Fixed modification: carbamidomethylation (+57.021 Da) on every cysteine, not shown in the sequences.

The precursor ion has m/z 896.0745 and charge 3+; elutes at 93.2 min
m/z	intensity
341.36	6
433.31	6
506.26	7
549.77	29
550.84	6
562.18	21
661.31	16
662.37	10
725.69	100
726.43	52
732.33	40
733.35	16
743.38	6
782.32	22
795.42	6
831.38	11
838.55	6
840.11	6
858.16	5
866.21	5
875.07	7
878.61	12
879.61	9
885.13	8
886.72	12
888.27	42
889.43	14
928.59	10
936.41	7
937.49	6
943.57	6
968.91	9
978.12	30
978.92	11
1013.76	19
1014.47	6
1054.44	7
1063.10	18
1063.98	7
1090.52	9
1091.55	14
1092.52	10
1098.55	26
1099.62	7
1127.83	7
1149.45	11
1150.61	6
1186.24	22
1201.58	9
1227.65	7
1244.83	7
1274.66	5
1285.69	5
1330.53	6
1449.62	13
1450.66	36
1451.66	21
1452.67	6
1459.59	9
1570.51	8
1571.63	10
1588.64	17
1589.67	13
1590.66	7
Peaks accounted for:
- y3+ +EER, 433.31
- y4+ +E, 562.18
- y5+ +V, 661.31
- y6+ +A, 732.33
- y7+ +V, 831.38
- y8+ +G, 888.27
- y10+ +PI, 1098.55
- y10++, 549.77
- y11+ +E, 1227.65
- y13++ +EE, 743.38
- y20++, 1186.24
- b10+, 1201.58
- b11+ +E, 1330.53
- b12+ +E, 1459.59
- b13+ +E, 1588.64
- b16++ +PIG, 928.59
- b17++ +V, 978.12
- b18++ +A, 1013.76
- b19++ +V, 1063.10
- b7-H2O+, 782.32
- b13-H2O+, 1570.51
- b17-H2O++, 968.91
- y6+ 13C, 733.35
- y8+ 13C, 889.43
- y10+ 13C, 1099.62
- b13-H2O+ 13C, 1571.63
- b13+ 13C, 1589.67
Leading candidate: TTIPEEEE[Methyl]EEEEEPIGVAVEEER
Certainty: 30%
Next best: TTIPEEEEE[Methyl]EEEEPIGVAVEEER (20%); TTIPEE[Methyl]EEEEEEEPIGVAVEEER (10%); TTIPE[Methyl]EEEEEEEEPIGVAVEEER (10%); none of these (30%)
The fragments leave the site open.
Measured neutral mass: 2685.202 Da

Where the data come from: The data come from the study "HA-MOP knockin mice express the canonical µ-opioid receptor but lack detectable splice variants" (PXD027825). Sample source (organism): Mus musculus. Sample conditions: material: brain HA immunoprecipitate, HA-MOP gel band; genotype: HA-MOP knock-in (HA-tagged Oprm1); treatment: etonitazene; dose: 30 µg/kg i.p; time: 30 min; extract: anti-HA immunoprecipitation, in-gel tryptic digest. The proteins underwent trypsin digestion. Run on LTQ Orbitrap Velos, fragmented with CID. Fragment tolerance: 0.5 m/z.